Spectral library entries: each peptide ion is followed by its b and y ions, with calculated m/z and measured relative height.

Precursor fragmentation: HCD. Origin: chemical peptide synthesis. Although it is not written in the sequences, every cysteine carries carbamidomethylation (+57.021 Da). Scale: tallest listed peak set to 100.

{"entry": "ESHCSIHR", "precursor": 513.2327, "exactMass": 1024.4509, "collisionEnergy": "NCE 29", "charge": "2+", "msms": [[175.119, 31, "y1+"], [312.178, 13, "y2+"], [354.141, 12, "b3+"], [405.195, 100, "y6++"], [425.262, 7, "y3+"], [448.711, 31, "y7++"], [512.294, 38, "y4+"], [672.325, 70, "y5+"], [809.384, 10, "y6+"]]}

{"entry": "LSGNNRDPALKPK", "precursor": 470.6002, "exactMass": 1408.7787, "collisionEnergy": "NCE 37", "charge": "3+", "msms": [[147.113, 15, "y1+"], [201.123, 8, "b2+"], [244.166, 100, "y2+"], [327.221, 3, "y6++"], [372.261, 9, "y3+"], [485.345, 3, "y4+"], [519.806, 1, "y9++"], [556.382, 3, "y5+"], [605.339, 8, "y11++"], [642.332, 1, "b6+"], [648.855, 21, "y12++"], [653.434, 10, "y6+"], [757.359, 4, "b7+"], [768.461, 1, "y7+"], [925.449, 18, "b9+"], [1038.533, 1, "b10+"]]}

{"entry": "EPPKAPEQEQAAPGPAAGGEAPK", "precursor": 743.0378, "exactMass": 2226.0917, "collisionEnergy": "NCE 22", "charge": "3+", "msms": [[147.113, 1, "y1+"], [227.103, 1, "b2+"], [244.166, 4, "y2+"], [315.203, 2, "y3+"], [399.211, 8, "y9++"], [427.722, 1, "y10++"], [439.224, 4, "b8++"], [476.248, 100, "y11++"], [503.746, 9, "b9++"], [511.767, 15, "y12++"], [558.288, 3, "y6+"], [567.775, 3, "b10++"], [603.293, 20, "b11++"], [629.325, 2, "y7+"], [638.812, 44, "b12++"], [687.338, 3, "b13++"], [715.849, 2, "b14++"], [797.415, 9, "y9+"], [854.437, 7, "y10+"], [877.441, 2, "b8+"], [951.489, 91, "y11+"], [952.479, 38, "y20++"], [992.474, 1, "b21++"], [1006.484, 2, "b9+"], [1022.527, 7, "y12+"], [1205.580, 4, "b11+"], [1276.617, 20, "b12+"]]}

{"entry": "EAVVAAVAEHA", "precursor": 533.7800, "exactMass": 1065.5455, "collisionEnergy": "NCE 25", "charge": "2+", "msms": [[201.087, 41, "b2+"], [227.114, 13, "y2+"], [299.153, 1, "y6++"], [300.155, 46, "b3+"], [334.672, 1, "y7++"], [356.156, 7, "y3+"], [384.206, 10, "y8++"], [399.224, 12, "b4+"], [427.194, 29, "y4+"], [433.740, 6, "y9++"], [469.259, 1, "y10++"], [470.261, 7, "b5+"], [489.256, 1, "b10++"], [526.262, 28, "y5+"], [541.298, 7, "b6+"], [597.299, 59, "y6+"], [640.366, 2, "b7+"], [668.336, 100, "y7+"], [711.404, 1, "b8+"], [767.405, 55, "y8+"], [866.473, 13, "y9+"], [937.510, 1, "y10+"]]}

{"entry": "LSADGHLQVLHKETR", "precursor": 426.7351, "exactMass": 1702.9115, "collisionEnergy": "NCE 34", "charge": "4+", "msms": [[175.119, 25, "y1+"], [201.123, 16, "b2+"], [267.156, 4, "y4++"], [276.167, 77, "y2+"], [335.685, 56, "y5++"], [392.227, 12, "y6++"], [405.209, 46, "y3+"], [420.911, 32, "y10+++"], [439.918, 29, "y11+++"], [441.761, 14, "y7++"], [461.243, 2, "b9++"], [478.260, 37, "y12+++"], [501.939, 25, "y13+++"], [505.791, 19, "y8++"], [530.950, 26, "y14+++"], [533.304, 100, "y4+"], [562.333, 51, "y9++"], [581.268, 12, "b6+"], [630.862, 15, "y10++"], [659.373, 26, "y11++"], [670.363, 88, "y5+"], [716.886, 30, "y12++"], [752.405, 4, "y13++"], [783.447, 40, "y6+"], [882.516, 28, "y7+"], [921.479, 10, "b9+"], [1010.574, 28, "y8+"], [1123.658, 16, "y9+"]]}

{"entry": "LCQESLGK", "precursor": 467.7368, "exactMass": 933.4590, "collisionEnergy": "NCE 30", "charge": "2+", "msms": [[147.113, 9, "y1+"], [204.134, 36, "y2+"], [274.122, 40, "b2+"], [317.218, 15, "y3+"], [402.181, 15, "b3+"], [404.250, 33, "y4+"], [411.195, 48, "y7++"], [531.223, 2, "b4+"], [533.293, 35, "y5+"], [618.255, 4, "b5+"], [661.352, 94, "y6+"], [821.382, 100, "y7+"]]}

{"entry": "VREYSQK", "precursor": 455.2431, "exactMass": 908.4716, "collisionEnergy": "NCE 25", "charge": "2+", "msms": [[147.113, 49, "y1+"], [256.177, 5, "b2+"], [275.171, 6, "y2+"], [318.161, 4, "b5++"], [362.203, 6, "y3+"], [382.190, 6, "b6++"], [385.219, 9, "b3+"], [405.709, 2, "y6++"], [525.267, 7, "y4+"], [548.283, 24, "b4+"], [635.315, 47, "b5+"], [654.309, 9, "y5+"], [763.373, 100, "b6+"]]}

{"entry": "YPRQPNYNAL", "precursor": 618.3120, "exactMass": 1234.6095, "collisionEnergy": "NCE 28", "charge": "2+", "msms": [[132.102, 27, "y1+"], [203.139, 43, "y2+"], [261.123, 7, "b2+"], [317.182, 10, "y3+"], [378.693, 38, "b6++"], [417.224, 28, "b3+"], [460.225, 33, "b7++"], [517.246, 71, "b8++"], [536.780, 12, "y9++"], [545.283, 41, "b4+"], [552.765, 90, "b9++"], [691.341, 12, "y6+"], [756.379, 100, "b6+"], [919.442, 71, "b7+"], [975.501, 11, "y8+"], [1033.485, 67, "b8+"], [1072.553, 18, "y9+"], [1104.522, 25, "b9+"]]}